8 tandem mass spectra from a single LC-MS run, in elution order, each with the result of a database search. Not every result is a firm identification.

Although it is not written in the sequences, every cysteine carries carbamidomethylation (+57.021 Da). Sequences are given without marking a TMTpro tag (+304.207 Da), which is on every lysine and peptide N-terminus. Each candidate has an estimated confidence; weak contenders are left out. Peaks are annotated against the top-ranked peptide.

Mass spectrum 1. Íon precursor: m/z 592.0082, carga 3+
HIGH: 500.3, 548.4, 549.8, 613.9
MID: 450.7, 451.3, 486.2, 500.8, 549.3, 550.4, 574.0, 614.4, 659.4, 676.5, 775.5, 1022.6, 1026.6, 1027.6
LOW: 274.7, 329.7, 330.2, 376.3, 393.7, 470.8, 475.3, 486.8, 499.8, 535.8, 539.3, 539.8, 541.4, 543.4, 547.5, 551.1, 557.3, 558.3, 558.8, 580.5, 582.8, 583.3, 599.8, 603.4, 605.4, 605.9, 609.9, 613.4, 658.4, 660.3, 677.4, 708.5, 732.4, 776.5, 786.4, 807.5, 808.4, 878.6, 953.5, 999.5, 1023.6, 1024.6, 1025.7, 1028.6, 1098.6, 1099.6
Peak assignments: {"b4^2+": 393.7, "b5^2+": 450.7, "y1": 451.3, "b6^2+": 500.3, "b2": 543.4, "y2": 548.4, "y2 isotope": 549.3, "b7^2+": 549.8, "y7^2+": 558.8, "b8^2+": 613.9, "y3-NH3": 659.4, "y3-NH3 isotope": 660.3, "y3": 676.5, "y3 isotope": 677.4, "y4": 775.5, "y4 isotope": 776.5, "b4": 786.4, "b6": 999.5, "b7": 1098.6}
Putative IDs:
1) THDQNVVQPK, 99%
Modified residues: only the fixed ones; Explained intensity: 61%; Cleavages seen: 8 of 9; Organism: Streptomyces formicae; Measured neutral mass: 1773.003 Da

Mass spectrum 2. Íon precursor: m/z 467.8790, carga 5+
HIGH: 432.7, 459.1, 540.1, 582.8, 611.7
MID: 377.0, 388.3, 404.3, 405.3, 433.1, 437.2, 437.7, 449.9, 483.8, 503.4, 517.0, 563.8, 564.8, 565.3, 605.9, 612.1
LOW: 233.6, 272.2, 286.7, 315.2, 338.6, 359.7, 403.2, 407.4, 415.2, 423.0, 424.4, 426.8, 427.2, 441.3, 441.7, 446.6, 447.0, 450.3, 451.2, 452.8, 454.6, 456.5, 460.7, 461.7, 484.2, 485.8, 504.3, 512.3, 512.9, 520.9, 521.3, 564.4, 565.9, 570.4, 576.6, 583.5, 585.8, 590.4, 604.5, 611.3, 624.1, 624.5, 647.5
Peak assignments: {"y2": 272.2, "b1": 404.3, "b2": 503.4, "b2 isotope": 504.3, "y9^3+": 540.1, "y7^2+": 564.8, "y11^3+": 582.8, "b3": 590.4, "y12^3+": 611.7, "b4": 647.5}
Putative IDs:
1) VVSGAGKN(deam)KDGHPR, 75%
2) none of these, 25%
Measured neutral mass: 2334.359 Da

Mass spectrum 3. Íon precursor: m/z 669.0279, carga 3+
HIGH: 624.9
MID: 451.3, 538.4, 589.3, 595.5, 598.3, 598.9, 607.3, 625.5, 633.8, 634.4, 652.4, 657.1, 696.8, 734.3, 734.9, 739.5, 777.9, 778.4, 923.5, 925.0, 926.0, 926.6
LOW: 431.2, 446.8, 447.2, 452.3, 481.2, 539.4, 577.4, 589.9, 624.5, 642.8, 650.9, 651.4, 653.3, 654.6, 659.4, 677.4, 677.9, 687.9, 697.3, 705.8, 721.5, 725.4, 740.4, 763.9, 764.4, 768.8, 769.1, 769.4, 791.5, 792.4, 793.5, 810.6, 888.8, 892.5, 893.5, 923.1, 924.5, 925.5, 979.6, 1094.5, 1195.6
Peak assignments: {"y1": 451.3, "y1 isotope": 452.3, "y2": 538.4, "y2 isotope": 539.4, "y3-H2O": 577.4, "b9-H2O^2+": 589.3, "y3": 595.5, "b9^2+": 598.3, "b10-H2O^2+": 624.9, "b10^2+": 633.8, "y4": 652.4, "y4 isotope": 653.3, "b11^2+": 677.4, "b12-H2O^2+": 696.8, "b12^2+": 705.8, "y12^2+ or y5-H2O": 721.5, "b13^2+": 734.3, "y5": 739.5, "y5 isotope": 740.4, "b14^2+": 777.9, "b5": 791.5, "y6-NH3": 793.5, "y6": 810.6, "b6": 892.5, "b7": 979.6, "b8": 1094.5, "b9": 1195.6}
Putative IDs:
1) SATNLTSDTASGGSK, 99%
Modified residues: only the fixed ones; Explained intensity: 61%; Cleavages seen: 10 of 14; Organism: Streptomyces formicae; Measured neutral mass: 2004.062 Da

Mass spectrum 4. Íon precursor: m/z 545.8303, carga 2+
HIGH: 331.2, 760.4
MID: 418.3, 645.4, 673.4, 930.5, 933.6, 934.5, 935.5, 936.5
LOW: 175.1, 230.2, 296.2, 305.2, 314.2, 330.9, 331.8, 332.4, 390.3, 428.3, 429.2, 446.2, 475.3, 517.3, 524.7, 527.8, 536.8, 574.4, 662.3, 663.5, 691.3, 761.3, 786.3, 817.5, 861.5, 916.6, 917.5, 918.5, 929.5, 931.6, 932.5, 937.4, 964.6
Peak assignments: {"y1": 175.1, "y3": 331.2, "a1": 390.3, "b1": 418.3, "y4-H2O": 428.3, "y4": 446.2, "y5": 517.3, "parent-H2O^2+": 536.8, "b4": 645.4, "y7": 673.4, "b5": 760.4, "b5 isotope": 761.3, "b6": 817.5, "b7": 916.6, "b7 isotope": 917.5}
Putative IDs:
1) LVGADGVR, 98%
Modified residues: only the fixed ones; Explained intensity: 63%; Cleavages seen: 6 of 7; Organism: Streptomyces formicae; Measured neutral mass: 1089.646 Da

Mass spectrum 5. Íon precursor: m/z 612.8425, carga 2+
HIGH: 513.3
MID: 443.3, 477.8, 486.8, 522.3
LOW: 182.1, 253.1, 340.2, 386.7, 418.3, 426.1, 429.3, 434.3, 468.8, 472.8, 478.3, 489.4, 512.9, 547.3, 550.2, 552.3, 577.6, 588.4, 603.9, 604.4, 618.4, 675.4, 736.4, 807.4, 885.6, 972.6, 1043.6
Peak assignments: {"y1": 182.1, "y2": 253.1, "y3": 340.2, "b1": 418.3, "b2": 489.4, "parent-H2O^2+": 603.9, "b3": 618.4, "b4": 675.4, "y7": 736.4, "y8": 807.4, "b6": 885.6, "b7": 972.6, "b8": 1043.6}
Putative IDs:
1) LAEGPLSAY, 99%
Modified residues: only the fixed ones; Explained intensity: 21%; Cleavages seen: 7 of 8; Organism: Streptomyces formicae; Measured neutral mass: 1223.670 Da

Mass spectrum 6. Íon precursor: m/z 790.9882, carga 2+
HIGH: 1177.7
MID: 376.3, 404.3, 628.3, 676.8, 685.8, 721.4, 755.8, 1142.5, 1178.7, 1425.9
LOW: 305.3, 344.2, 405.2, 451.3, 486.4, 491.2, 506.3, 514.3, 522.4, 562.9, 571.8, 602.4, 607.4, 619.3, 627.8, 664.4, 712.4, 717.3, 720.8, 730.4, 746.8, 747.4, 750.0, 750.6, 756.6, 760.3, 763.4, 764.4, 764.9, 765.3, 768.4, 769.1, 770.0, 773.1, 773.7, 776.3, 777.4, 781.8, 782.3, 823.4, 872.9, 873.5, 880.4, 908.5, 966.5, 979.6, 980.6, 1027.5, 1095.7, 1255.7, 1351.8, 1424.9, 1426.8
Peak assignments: {"a1": 376.3, "b1": 404.3, "b1 isotope": 405.2, "y4": 486.4, "b3": 602.4, "b7": 966.5, "y9": 979.6, "y9 isotope": 980.6, "b8": 1095.7, "y11": 1177.7, "y11 isotope": 1178.7}
Putative IDs:
1) VPTPGPLEVLVR, 35%
2) none of these, 65%
Measured neutral mass: 1579.962 Da

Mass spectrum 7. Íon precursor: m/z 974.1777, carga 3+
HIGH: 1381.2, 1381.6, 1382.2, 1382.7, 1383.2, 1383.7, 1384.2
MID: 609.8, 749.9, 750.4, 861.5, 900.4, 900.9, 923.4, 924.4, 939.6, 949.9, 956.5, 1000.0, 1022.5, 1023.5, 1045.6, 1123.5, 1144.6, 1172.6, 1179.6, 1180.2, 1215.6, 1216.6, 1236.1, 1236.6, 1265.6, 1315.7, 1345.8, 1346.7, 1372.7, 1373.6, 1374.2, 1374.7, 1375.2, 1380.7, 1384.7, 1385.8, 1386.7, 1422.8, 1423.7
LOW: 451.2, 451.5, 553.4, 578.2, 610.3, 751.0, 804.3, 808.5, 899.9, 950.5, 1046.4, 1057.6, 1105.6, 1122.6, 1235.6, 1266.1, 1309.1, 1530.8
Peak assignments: no ion series assigned
Putative IDs: no confident match
Measured neutral mass: 2919.511 Da

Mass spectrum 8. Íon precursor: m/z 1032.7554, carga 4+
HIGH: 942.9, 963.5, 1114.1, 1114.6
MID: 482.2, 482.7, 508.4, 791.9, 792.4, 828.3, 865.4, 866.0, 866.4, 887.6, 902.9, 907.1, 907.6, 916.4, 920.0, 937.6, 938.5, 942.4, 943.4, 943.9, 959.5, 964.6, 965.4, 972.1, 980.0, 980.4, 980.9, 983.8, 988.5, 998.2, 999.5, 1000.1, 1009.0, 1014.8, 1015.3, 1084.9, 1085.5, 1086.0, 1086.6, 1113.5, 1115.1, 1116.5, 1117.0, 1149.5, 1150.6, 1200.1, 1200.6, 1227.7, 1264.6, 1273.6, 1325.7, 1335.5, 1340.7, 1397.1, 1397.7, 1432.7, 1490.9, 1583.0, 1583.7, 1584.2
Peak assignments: {"y7^2+": 482.2, "y2": 508.4, "y6": 866.4, "b6": 937.6, "b6 isotope": 938.5, "y7": 963.5, "y7 isotope": 964.6, "y16^2+ or b17-H2O^2+": 999.5, "y18^2+": 1085.5, "y19^2+": 1114.1, "b19^2+": 1116.5, "y8": 1149.5, "y8 isotope": 1150.6, "y21^2+": 1200.1, "y9": 1264.6, "y22^2+": 1273.6, "b10": 1325.7, "y10": 1335.5, "b23^2+": 1340.7, "b24^2+": 1397.1, "b25^2+": 1432.7, "b27^2+": 1583.7}
Putative IDs:
1) LDEAGFTTSVQEFTAGGDTGYN(deam)LIADWPGGDEGK, 25%
2) LDEAGFTTSVQEFTAGGDTGYNLIADWPGGDEGK via the M+1 peak, 20%
3) LDEAGFTTSVQ(deam)EFTAGGDTGYNLIADWPGGDEGK, 20%
4) none of these, 35%
Measured neutral mass: 4126.992 Da

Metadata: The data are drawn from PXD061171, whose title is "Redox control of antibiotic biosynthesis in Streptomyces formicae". Sample origin: Streptomyces formicae. Sample details: material: whole-cell biomass; medium: SFM agar; time: 5 days growth. Proteolytic enzyme: trypsin. Tandem mass spectra were obtained on Orbitrap Eclipse by means of CID fragmentation. Fragment masses are of low resolution, good to about 0.5 m/z.